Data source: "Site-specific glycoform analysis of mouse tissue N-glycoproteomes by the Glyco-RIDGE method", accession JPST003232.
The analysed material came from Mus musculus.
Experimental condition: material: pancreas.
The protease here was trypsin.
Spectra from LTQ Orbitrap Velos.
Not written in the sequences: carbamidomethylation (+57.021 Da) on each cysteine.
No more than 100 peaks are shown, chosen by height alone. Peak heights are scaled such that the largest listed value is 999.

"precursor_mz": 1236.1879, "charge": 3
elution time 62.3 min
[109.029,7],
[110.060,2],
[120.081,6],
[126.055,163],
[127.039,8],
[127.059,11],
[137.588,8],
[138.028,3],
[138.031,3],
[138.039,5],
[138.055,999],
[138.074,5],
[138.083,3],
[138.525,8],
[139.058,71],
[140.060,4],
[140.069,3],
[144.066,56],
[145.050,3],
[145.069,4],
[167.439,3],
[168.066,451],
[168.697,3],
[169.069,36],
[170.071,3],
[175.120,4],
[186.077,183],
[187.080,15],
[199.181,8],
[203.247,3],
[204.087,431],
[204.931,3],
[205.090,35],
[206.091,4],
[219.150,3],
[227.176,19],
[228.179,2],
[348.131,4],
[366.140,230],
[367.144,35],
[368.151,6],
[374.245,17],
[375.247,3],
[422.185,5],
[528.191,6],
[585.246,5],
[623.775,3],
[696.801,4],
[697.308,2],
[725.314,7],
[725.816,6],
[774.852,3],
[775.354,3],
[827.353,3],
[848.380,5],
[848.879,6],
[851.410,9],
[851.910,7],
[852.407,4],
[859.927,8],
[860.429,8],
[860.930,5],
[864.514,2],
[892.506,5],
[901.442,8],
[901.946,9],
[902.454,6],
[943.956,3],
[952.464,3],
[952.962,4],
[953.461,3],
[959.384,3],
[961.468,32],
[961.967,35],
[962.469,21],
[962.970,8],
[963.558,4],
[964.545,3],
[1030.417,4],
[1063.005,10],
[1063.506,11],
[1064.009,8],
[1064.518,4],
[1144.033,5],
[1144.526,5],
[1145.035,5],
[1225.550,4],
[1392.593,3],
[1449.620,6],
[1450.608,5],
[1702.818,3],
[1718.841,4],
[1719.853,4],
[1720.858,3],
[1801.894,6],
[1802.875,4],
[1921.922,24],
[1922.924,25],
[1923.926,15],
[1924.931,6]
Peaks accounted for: no assignments
Assignment: unidentified
Neutral mass: 3705.542 Da